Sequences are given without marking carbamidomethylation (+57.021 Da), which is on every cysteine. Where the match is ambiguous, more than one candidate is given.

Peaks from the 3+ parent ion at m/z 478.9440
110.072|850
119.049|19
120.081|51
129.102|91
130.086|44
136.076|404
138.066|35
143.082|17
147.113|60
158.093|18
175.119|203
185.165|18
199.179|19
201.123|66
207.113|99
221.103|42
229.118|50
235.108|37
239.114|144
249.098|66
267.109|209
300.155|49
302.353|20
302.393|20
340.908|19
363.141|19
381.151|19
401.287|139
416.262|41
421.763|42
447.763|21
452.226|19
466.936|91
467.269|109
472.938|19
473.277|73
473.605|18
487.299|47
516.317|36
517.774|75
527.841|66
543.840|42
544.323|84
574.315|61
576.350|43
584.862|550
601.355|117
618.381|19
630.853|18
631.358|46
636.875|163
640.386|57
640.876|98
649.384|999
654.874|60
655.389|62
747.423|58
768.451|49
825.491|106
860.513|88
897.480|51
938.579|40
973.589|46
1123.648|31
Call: HENVIGIRDILR, 99%
Mods: none
Calculated monoisotopic mass: 1433.8103 Da
Error: -0.1 ppm
Observed mass: 1433.810 Da
Stretches of unproven order: V4-I5, G6-R8
Matched peaks:
m/z 110.07: immonium H
m/z 158.09: y1-NH3
m/z 175.12: y1
m/z 201.12: internal DI-CO
m/z 229.12: internal DI
m/z 239.11: a2
m/z 249.10: b2-H2O
m/z 267.11: b2
m/z 363.14: b3-H2O
m/z 381.15: b3
m/z 401.29: y3
m/z 421.76: y7++
m/z 472.94: precursor-H2O+++
m/z 516.32: y4
m/z 517.77: b9++
m/z 527.84: y9++
m/z 574.32: b10++
m/z 576.35: y10-NH3++
m/z 584.86: y10++
m/z 630.85: b11++
m/z 640.88: y11-NH3++
m/z 649.38: y11++
m/z 655.39: y5-NH3
m/z 825.49: y7-NH3
m/z 938.58: y8-NH3

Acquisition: Material from Homo sapiens was analysed. The sample: material: cultured breast cancer cells. Protease used: trypsin. Spectra were acquired by HCD fragmentation.